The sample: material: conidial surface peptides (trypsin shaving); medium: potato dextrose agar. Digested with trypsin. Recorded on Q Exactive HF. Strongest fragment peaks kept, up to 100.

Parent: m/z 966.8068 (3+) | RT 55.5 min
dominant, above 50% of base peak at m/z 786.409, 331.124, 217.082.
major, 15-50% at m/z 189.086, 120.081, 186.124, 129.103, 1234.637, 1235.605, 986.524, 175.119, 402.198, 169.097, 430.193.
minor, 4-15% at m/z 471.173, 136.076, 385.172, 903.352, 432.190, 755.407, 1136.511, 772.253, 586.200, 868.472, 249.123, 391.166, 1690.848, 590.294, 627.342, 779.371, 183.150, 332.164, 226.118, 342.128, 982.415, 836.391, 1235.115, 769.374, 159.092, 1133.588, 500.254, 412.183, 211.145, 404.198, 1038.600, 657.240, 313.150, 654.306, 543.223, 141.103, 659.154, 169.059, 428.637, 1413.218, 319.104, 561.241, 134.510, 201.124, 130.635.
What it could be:
* SENVPAGSIESHGNWVTFTVPVSQAER (prob. 0.90)
PTMs: none | Chemical formula: C126H192N36O43 | Monoisotopic mass: 2897.3944 Da | Intensity explained: 58% | Cleavages seen: 10 of 26 | Residues whose order the peaks leave open: S1-E2, P5-H12, G13-V16, T19-V20, P21-V22, S23-E26
Peak assignments: y1+ (175.12); y5+ (590.29); y7+ (786.41); y9+ (986.52); y10+ (1133.59); y11+ (1234.64); y15+ (1690.85); y23++ (1235.12); b2+ (217.08); b3+ (331.12); b4+ (430.19); y7-NH3+ (769.37); b4-H2O+ (412.18); a2+ (189.09); a4+ (402.20); internal PA-CO (141.10); internal PA (169.10); internal SI (201.12); internal PAG (226.12); internal TF (249.12); internal PAGS (313.15); immonium F (120.08); immonium W (159.09)